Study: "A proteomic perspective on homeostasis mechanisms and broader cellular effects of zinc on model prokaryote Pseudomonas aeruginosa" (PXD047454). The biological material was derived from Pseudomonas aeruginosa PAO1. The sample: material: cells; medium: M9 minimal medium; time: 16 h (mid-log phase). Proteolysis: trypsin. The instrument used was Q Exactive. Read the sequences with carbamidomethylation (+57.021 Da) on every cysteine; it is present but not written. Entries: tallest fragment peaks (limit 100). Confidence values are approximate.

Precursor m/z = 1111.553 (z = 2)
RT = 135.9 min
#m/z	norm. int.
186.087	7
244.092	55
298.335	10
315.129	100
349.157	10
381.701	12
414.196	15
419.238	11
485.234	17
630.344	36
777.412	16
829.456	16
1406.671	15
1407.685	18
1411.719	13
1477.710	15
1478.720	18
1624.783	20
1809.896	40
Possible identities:
#1 DQAVALFAGEEEGKFPASEVK	0.90
Modifications: none
Molecular formula: C99H152N24O34
Monoisotopic mass: 2221.0903 Da
Explained intensity: 73%
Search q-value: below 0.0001
Protein match: Polyribonucleotide nucleotidyltransferase (pnp, Q9HV59)
Organism: Pseudomonas aeruginosa
Order taken from the database: D1-Q2, G9-K14, P16-K21
Ion assignments:
315.129	b3
244.092	b2
630.344	y6
1624.783	y15
1407.685	y13+i
1478.720	y14+i
485.234	b5
777.412	y7
1406.671	y13
1477.710	y14
414.196	b4